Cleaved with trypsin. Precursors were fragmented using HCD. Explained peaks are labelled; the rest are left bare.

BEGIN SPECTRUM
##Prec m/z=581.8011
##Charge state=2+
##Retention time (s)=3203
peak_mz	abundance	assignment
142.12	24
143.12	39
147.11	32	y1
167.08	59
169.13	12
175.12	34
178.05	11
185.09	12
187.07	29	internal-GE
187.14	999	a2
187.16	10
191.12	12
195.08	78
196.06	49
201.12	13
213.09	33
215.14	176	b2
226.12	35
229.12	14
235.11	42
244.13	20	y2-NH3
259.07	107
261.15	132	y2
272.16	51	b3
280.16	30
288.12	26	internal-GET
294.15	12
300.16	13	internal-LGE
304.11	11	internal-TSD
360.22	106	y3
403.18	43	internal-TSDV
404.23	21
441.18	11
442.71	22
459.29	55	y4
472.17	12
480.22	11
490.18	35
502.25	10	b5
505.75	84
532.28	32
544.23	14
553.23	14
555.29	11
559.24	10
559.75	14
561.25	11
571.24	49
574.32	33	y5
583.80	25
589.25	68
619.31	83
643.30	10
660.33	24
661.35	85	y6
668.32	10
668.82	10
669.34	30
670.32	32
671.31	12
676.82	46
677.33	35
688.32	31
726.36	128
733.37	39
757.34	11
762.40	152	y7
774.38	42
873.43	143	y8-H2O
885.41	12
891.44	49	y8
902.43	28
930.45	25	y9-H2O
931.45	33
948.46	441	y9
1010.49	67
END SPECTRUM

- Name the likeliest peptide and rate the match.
  TLGETSDVVNK (confidence 99%)
Looks chimeric with: EM(ox)LDAGVHFGHQTQR, charge 3, m/z 581.27; its peaks: y1 175.12, y4 532.28, y5 669.34, y6 726.36, y8 1010.49